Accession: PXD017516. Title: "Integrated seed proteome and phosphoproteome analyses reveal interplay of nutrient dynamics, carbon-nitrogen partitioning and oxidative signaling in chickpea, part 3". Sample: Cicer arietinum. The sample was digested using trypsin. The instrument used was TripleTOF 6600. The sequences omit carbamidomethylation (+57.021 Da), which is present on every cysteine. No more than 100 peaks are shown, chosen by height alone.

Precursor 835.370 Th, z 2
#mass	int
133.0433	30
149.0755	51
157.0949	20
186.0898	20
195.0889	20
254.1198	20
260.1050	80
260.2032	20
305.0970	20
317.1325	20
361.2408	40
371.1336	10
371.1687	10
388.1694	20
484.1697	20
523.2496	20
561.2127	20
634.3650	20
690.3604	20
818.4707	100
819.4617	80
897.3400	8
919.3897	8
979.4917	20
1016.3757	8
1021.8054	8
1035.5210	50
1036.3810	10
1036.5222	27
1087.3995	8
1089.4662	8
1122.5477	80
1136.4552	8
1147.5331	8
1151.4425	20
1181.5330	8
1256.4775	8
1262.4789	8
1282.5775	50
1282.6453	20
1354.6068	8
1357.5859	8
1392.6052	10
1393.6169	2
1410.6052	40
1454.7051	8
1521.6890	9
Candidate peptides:
- MQGACSGCPSSSVTLK (confidence 0.99)
Modified residues: only the fixed ones
Molecular formula: C65H112N20O25S3
Intensity explained: 52%
Bonds covered: 8 of 15
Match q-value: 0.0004
Taxon: Cicer arietinum
Neutral mass: 1668.725 Da
Residues the ladder does not order: M1-Q2, G7-C8, P9-S10, S11-V13, T14-K16
Annotated peaks:
mz,ion
361.2408,y3
634.3650,y6
818.4707,y8
1035.5210,y10
1122.5477,y11
1282.5775,y12
260.1050,b2
317.1325,b3
388.1694,b4
1036.3810,b10
1392.6052,y14-H2O
1521.6890,y15-NH3
371.1336,b4-NH3
186.0898,QG internal
133.0433,Imm-C(cam)
1036.5222,y10 iso1
1393.6169,y14-H2O iso1